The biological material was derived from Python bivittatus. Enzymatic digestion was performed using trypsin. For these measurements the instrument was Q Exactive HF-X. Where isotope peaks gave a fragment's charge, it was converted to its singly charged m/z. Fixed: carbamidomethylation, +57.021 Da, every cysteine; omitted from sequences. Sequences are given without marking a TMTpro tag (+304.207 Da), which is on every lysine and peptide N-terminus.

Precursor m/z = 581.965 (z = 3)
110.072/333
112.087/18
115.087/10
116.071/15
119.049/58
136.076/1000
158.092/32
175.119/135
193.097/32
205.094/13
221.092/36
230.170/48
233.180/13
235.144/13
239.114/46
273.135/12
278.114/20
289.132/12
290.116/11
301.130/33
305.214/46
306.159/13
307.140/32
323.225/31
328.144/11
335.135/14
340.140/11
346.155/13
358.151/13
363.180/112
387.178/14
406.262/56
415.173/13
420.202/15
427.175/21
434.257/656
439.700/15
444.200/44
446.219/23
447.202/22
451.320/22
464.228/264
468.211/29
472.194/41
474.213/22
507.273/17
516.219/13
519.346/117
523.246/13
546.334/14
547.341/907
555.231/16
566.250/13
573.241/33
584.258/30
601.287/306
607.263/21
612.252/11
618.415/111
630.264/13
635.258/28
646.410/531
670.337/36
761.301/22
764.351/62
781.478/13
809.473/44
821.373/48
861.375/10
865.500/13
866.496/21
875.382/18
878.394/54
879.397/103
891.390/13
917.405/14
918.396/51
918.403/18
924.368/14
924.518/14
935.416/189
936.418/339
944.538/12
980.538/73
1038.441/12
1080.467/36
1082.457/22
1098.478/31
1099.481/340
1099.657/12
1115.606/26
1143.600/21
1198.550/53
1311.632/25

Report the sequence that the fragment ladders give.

From precursor m/z 581.965 and charge 3+, the neutral mass comes to 1742.873 Da.

The y series goes from the C-terminus, and its starting value is water plus a proton (19.018):
y1 175.119: +156.101 = R
y2 306.159: +131.040 = M
y3 363.180: +57.021 = G
y4 464.228: +101.048 = T
y5 601.287: +137.059 = H
y6 764.351: +163.064 = Y
y7 821.373: +57.022 = G
y8 878.394: +57.021 = G
y9 935.416: +57.022 = G
y10 1098.478: +163.062 = Y
MH+ - last y ion: 645.40 = residues left unassigned

b series from the N-terminal end, starting value H+ (1.007):
b1 434.257: +433.250 = E with the terminal +304.21
b2 547.341: +113.084 = L/I
b3 646.410: +99.069 = V
b4 809.473: +163.063 = Y
b5 866.496: +57.023 = G
b 980.538: +114.042 = tentatively N, or G + G
b 1143.600: +163.062 = Y

So the match is ELVYGGGYHTGMR, and its mass works out to 1742.873 Da. These steps cannot tell L from I.

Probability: 0.99
Ions assigned:
y1: 175.119
y2: 306.159
y3: 363.180
y4: 464.228
y5: 601.287
y6: 764.351
y7: 821.373
y8: 878.394
y8 2+: 439.700
y9: 935.416
y9 2+: 468.211
y10: 1098.478
b1: 434.257
b2: 547.341
b3: 646.410
b4: 809.473
b5: 866.496
b7: 980.538
b8: 1143.600
y1-NH3: 158.092
y2-NH3: 289.132
y3-NH3: 346.155
y4-H2O: 446.219
y4-NH3: 447.202
y5-NH3: 584.258
y8-NH3: 861.375
y9-H2O: 917.405
y9-NH3: 918.396
y10-H2O: 1080.467
a1: 406.262
a2: 519.346
a3: 618.415
a4: 781.478
a8: 1115.606
YG-CO internal: 193.097
YG internal: 221.092
HT internal: 239.114
YH-CO internal: 273.135
YGG internal: 278.114
TGM internal: 290.116
YH internal: 301.130
YGGG internal: 335.135
GYH internal: 358.151
GGYH internal: 415.173
HTGM internal: 427.175
imm. H: 110.072
imm. R-NH3: 112.087
imm. Y: 136.076
intact tag: 305.214